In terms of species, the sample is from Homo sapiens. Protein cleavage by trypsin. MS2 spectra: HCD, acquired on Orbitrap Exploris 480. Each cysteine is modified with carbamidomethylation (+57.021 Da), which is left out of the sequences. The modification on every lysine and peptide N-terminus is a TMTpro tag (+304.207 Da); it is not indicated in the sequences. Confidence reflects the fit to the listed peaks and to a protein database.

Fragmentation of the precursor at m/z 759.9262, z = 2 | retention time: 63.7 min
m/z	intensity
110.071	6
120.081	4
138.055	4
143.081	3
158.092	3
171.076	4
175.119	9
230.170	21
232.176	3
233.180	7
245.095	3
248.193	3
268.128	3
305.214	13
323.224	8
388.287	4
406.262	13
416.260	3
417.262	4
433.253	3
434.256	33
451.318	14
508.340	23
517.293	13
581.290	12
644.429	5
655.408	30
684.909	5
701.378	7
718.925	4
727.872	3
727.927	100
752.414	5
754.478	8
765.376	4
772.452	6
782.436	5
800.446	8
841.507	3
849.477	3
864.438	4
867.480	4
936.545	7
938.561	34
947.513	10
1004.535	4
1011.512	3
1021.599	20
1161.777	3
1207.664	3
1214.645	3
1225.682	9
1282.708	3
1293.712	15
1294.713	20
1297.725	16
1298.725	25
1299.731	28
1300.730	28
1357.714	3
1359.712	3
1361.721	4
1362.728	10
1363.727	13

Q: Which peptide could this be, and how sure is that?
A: EM(+15.99)PSVFGK (99%)

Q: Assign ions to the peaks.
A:
| m/z | ion |
|---|---|
| 120.081 | immonium F |
| 305.214 | intact tag |
| 406.262 | a1+ |
| 434.256 | b1+ |
| 451.318 | y1+ |
| 508.340 | y2+ |
| 517.293 | b2-CH4SO+ |
| 581.290 | b2+ |
| 655.408 | y3+ |
| 701.378 | b4-CH4SO+ |
| 727.927 | precursor-CH4SO++ |
| 754.478 | y4+ |
| 765.376 | b4+ |
| 800.446 | b5-CH4SO+ |
| 841.507 | y5+ |
| 864.438 | b5+ |
| 938.561 | y6+ |
| 947.513 | b6-CH4SO+ |
| 1004.535 | b7-CH4SO+ |
| 1011.512 | b6+ |
| 1021.599 | y7-CH4SO+ |

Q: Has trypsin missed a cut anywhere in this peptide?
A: Missed sites: 0.